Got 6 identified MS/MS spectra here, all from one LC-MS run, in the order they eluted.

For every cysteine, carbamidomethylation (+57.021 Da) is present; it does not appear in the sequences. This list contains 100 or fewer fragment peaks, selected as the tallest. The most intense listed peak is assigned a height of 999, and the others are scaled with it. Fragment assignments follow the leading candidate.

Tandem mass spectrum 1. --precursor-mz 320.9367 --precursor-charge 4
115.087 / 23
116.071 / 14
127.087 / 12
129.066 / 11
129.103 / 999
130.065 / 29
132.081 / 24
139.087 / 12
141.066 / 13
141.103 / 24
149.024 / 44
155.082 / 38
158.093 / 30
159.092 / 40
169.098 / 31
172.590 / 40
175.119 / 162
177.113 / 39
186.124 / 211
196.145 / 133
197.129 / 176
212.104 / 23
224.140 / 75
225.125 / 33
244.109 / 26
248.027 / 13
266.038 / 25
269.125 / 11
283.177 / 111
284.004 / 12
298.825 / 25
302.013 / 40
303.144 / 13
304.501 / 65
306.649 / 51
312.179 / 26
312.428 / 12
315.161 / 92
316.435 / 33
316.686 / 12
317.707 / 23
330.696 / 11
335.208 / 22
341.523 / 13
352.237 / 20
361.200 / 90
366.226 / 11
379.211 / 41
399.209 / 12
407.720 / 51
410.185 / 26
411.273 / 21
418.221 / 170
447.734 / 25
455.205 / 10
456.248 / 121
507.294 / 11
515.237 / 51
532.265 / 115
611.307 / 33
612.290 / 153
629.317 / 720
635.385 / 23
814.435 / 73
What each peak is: 629.32 = y5, 186.12 = int GK, 418.22 = y3, 175.12 = y1, 612.29 = y5-NH3, 456.25 = y8(2+), 532.27 = y4, 283.18 = int KPG, 315.16 = y5(2+), 361.20 = y2, 224.14 = b2-H2O, 814.44 = y7, 304.50 = y8(3+), 407.72 = y7(2+), 515.24 = y4-NH3, 306.65 = y5-NH3(2+), 379.21 = y6(2+), 159.09 = imm W, 172.59 = y2-NH3(2+), 177.11 = b3-NH3(2+), 155.08 = int PG, 225.13 = b2-NH3, 316.44 = p-H2O(4+), 158.09 = y1-NH3, 244.11 = int GW, 447.73 = y8-NH3(2+), 212.10 = int PN, 317.71 = b6-H2O(2+), 635.39 = b6-NH3, 411.27 = int KPGK, 352.24 = b3-H2O, 127.09 = int PG-CO, 316.69 = p-H2O(4+) 13C, 399.21 = y7-NH3(2+), 269.13 = int PNG, 507.29 = b5-NH3, 455.21 = int PNGW
ID: QLKPGKPNGWR
Match confidence: 0.99
Alternatives: none
Precursor mass error: +2.1 ppm

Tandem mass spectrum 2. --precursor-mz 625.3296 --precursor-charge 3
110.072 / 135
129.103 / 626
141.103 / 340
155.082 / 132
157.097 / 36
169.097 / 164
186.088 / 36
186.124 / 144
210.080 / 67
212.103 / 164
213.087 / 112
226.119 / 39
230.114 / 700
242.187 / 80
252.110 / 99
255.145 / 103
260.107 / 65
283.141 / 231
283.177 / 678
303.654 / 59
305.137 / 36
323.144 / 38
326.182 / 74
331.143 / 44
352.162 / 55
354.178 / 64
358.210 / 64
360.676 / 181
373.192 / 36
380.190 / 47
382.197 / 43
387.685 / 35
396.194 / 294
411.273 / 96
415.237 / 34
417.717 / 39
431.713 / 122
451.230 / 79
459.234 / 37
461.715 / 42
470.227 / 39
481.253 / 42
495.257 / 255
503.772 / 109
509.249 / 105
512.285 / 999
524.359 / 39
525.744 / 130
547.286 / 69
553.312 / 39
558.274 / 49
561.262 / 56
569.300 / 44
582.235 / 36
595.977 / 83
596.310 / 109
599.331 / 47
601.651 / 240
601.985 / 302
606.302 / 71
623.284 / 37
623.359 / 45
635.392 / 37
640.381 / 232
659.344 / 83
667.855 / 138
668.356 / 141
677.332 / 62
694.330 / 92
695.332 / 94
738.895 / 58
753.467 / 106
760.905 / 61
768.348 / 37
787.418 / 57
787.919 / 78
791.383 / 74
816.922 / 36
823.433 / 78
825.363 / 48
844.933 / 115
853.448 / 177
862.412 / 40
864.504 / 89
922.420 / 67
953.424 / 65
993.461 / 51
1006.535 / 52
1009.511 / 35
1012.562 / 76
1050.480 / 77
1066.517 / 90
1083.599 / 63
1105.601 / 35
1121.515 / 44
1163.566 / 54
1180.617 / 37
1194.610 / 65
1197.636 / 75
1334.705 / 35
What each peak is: 512.29 = y5, 230.11 = y2, 283.18 = int KPG, 141.10 = a2, 601.99 = y18(3+) 13C, 396.19 = b9(2+), 495.26 = y5-NH3, 601.65 = y18(3+), 640.38 = y6, 283.14 = b4, 853.45 = y17(2+), 169.10 = b2, 212.10 = y2-H2O, 186.12 = int GK, 668.36 = y12(2+) 13C, 667.86 = y12(2+), 110.07 = imm H, 155.08 = int PG, 431.71 = b10(2+), 844.93 = y17-NH3(2+), 213.09 = y2-NH3, 753.47 = y7, 255.15 = a4, 252.11 = int HN, 411.27 = int KPGK, 659.34 = y12-NH3(2+), 242.19 = int LK, 787.92 = y15-H2O(2+) 13C, 1012.56 = y9, 1197.64 = y11, 326.18 = a5, 791.38 = b9, 260.11 = int MQ, 354.18 = b5, 358.21 = y3, 1083.60 = y10, 677.33 = b8, 760.91 = y14(2+), 787.42 = y15-H2O(2+), 561.26 = b12(2+), 993.46 = b11, 599.33 = y11(2+), 623.36 = y6-NH3, 331.14 = int AMQ, 569.30 = y17(3+), 1121.52 = b12, 862.41 = b10, 226.12 = b3, 1180.62 = y11-NH3, 186.09 = int NA, 373.19 = int MQL, 1334.71 = y12, 387.69 = b9-NH3(2+)
ID: APGGASVHNAMQLKPGKPN
Match confidence: 0.99
Alternatives: none
Precursor mass error: +2.2 ppm

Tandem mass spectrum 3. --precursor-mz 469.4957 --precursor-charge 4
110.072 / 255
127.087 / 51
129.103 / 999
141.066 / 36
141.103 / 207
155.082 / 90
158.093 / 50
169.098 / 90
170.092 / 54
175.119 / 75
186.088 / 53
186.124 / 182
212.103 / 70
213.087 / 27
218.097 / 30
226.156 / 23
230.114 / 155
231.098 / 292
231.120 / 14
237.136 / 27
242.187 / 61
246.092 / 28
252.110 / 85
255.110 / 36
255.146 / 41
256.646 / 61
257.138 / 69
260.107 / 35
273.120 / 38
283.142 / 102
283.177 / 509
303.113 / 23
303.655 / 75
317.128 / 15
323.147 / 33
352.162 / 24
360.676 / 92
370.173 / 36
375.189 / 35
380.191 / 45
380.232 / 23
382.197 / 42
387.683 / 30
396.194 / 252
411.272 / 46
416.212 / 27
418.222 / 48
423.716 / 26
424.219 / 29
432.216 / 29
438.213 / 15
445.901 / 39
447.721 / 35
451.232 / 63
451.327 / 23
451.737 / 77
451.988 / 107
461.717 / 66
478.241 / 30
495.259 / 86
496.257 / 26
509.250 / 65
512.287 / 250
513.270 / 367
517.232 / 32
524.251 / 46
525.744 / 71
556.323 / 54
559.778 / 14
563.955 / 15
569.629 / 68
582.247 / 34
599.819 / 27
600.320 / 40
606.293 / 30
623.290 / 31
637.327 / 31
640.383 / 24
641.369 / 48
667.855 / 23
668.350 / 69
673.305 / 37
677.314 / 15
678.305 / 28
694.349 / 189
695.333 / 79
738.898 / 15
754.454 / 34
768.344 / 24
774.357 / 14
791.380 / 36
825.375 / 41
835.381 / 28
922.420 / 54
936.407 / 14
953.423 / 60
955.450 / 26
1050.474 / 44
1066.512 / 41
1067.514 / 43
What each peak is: 283.18 = int KPG, 513.27 = y5, 231.10 = y2, 110.07 = imm H, 396.19 = b9(2+), 141.10 = a2, 451.99 = y18(4+) 13C, 283.14 = b4, 169.10 = b2, 451.74 = y18(4+), 212.10 = int PGG, 668.35 = y12(2+), 257.14 = y5(2+), 569.63 = y17(3+), 186.09 = int GGA, 641.37 = y6, 411.27 = int KPGK, 255.15 = a4, 445.90 = y12(3+), 273.12 = int GGAS, 791.38 = b9, 370.17 = int PGGAS, 754.45 = y7, 323.15 = int HNA, 387.68 = b9-NH3(2+), 213.09 = y2-H2O, 416.21 = y4, 599.82 = y11(2+), 380.23 = int PGKP, 317.13 = int NAM, 438.21 = int SVHN, 774.36 = b9-NH3
ID: APGGASVHNAMQLKPGKPN(+0.98)
Match confidence: 0.95
Alternatives: none
Precursor mass error: +3.6 ppm

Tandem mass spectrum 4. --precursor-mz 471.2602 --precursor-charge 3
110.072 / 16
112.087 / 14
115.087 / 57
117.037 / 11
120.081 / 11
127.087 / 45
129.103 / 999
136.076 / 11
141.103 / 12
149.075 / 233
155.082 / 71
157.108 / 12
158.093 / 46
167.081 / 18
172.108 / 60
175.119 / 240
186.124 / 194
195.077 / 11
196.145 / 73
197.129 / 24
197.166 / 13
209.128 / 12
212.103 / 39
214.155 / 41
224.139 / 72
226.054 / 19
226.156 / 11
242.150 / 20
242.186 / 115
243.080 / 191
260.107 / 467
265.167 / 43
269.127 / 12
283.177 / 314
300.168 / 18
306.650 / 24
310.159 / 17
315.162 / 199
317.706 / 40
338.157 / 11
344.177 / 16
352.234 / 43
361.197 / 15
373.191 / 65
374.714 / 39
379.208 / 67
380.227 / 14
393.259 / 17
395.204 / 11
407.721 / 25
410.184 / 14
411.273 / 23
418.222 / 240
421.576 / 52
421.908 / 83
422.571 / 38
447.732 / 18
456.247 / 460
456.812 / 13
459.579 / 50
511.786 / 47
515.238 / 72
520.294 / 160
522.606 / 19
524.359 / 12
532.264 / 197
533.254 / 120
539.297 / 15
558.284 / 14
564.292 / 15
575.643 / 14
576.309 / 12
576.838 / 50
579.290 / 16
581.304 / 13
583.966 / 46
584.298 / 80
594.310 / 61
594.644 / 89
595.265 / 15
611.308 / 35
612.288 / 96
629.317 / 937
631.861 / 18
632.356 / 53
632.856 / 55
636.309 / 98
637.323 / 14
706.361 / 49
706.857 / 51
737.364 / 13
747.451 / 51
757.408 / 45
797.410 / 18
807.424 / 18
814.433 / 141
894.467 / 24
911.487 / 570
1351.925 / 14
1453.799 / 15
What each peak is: 629.32 = y5, 911.49 = y8, 260.11 = b2, 456.25 = y8(2+), 283.18 = int KPG, 418.22 = y3, 175.12 = y1, 315.16 = y5(2+), 532.26 = y4, 186.12 = int GK, 243.08 = b2-NH3, 520.29 = y9(2+), 814.43 = y7, 242.19 = int LK, 612.29 = y5-NH3, 515.24 = y4-NH3, 155.08 = int PG, 379.21 = y6(2+), 373.19 = b3, 632.86 = y11-NH3(2+) 13C, 632.36 = y11-NH3(2+), 576.84 = y10(2+), 511.79 = y9-NH3(2+), 158.09 = y1-NH3, 757.41 = y6, 127.09 = int PG-CO, 214.16 = int QL-CO, 212.10 = int PN, 407.72 = y7(2+), 894.47 = y8-NH3, 306.65 = y5-NH3(2+), 411.27 = int KPGK, 242.15 = int QL, 797.41 = y7-NH3, 447.73 = y8-NH3(2+), 344.18 = y2-NH3, 361.20 = y2, 112.09 = imm R-NH3, 380.23 = int PGKP, 269.13 = int PNG, 157.11 = y1-H2O, 226.16 = int KP
ID: MQLKPGKPNGWR
Match confidence: 0.99
Alternatives: none
Precursor mass error: +2.4 ppm

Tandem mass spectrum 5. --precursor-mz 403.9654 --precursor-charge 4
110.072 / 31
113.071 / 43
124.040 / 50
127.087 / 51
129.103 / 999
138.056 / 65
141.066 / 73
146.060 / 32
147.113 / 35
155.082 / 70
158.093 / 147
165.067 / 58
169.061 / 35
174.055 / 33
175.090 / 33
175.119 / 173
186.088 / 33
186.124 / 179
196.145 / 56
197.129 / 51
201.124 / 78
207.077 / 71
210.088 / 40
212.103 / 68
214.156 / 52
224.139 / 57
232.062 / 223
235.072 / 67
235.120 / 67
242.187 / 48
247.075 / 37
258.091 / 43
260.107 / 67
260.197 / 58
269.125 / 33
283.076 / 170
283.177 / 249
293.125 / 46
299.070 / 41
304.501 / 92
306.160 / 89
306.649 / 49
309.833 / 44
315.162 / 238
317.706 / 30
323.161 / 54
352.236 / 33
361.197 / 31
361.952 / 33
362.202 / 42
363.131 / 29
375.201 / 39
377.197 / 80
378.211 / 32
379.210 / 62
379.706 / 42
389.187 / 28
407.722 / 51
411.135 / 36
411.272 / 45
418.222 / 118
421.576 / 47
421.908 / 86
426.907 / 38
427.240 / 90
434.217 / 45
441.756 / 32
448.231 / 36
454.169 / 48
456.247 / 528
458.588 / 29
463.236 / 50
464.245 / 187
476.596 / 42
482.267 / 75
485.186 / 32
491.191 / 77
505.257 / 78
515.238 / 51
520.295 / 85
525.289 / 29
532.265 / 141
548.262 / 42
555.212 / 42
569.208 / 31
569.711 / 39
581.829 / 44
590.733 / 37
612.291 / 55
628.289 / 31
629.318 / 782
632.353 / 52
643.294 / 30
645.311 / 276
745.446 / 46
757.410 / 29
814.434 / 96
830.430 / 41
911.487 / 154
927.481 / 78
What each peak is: 629.32 = y5, 456.25 = y8(2+), 283.18 = int KPG, 315.16 = y5(2+), 175.12 = y1, 911.49 = y8, 158.09 = a2, 532.27 = y4, 418.22 = y3, 814.43 = y7, 304.50 = y8(3+), 520.30 = y9(2+), 379.21 = y6(2+), 612.29 = y5-NH3, 632.35 = y11-NH3(2+), 515.24 = y4-NH3, 407.72 = y7(2+), 306.65 = y5-NH3(2+), 411.27 = int KPGK, 476.60 = y12(3+), 169.06 = b2-NH3, 186.09 = b2, 269.13 = b3-CH4SO, 361.20 = y2, 757.41 = y6, 389.19 = int M(+15.99)QL
ID: NAM(+15.99)QLKPGKPNGWR
Match confidence: 0.99
Alternatives: none
Precursor mass error: +1.3 ppm

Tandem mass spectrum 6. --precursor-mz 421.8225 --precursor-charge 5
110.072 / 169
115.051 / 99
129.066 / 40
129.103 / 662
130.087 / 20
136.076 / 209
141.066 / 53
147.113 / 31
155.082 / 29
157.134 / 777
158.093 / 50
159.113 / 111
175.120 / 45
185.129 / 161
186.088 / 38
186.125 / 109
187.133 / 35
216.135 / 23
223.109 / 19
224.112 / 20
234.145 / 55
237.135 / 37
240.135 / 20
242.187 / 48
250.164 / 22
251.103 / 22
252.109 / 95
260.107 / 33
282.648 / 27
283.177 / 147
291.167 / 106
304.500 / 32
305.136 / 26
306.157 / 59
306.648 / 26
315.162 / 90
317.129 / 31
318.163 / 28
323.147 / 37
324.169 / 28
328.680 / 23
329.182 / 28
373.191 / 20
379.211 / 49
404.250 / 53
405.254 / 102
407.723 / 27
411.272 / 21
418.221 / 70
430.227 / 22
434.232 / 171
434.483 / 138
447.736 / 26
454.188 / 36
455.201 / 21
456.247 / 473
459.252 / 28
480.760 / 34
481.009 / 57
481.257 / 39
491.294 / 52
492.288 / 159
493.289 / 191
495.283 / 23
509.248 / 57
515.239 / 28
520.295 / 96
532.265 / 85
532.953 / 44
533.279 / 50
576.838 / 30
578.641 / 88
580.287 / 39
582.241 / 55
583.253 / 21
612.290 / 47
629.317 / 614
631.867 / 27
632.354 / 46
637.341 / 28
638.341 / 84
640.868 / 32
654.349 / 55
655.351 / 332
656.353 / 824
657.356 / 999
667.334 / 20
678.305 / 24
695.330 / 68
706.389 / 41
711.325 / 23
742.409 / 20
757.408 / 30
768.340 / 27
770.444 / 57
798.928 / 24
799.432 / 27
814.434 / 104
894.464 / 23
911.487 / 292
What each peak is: 629.32 = y5, 456.25 = y8(2+), 911.49 = y8, 110.07 = imm H, 283.18 = int KPG, 814.43 = y7, 115.05 = b2, 520.30 = y9(2+), 315.16 = y5(2+), 578.64 = y15(3+), 532.27 = y4, 418.22 = y3, 306.16 = int SVH-H2O, 509.25 = b6, 158.09 = a3, 379.21 = y6(2+), 612.29 = y5-NH3, 632.35 = y11-NH3(2+), 175.12 = y1, 532.95 = y14(3+), 706.39 = y12(2+), 481.26 = a6, 186.09 = b3, 323.15 = int HNA, 454.19 = int HNAM, 640.87 = y11(2+), 304.50 = y8(3+), 317.13 = int NAM, 576.84 = y10(2+), 757.41 = y6, 515.24 = y4-NH3, 324.17 = int SVH, 407.72 = y7(2+), 799.43 = y14(2+) 13C, 447.74 = y8-NH3(2+), 306.65 = y5-NH3(2+), 798.93 = y14(2+), 894.46 = y8-NH3, 411.27 = int KPGK, 373.19 = int MQL
ID: GGASVHNAMQLKPGKPNGWR
Match confidence: 0.99
Alternatives: none
Precursor mass error: +0.6 ppm

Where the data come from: Material from Homo sapiens was analysed. Acquired with HCD fragmentation.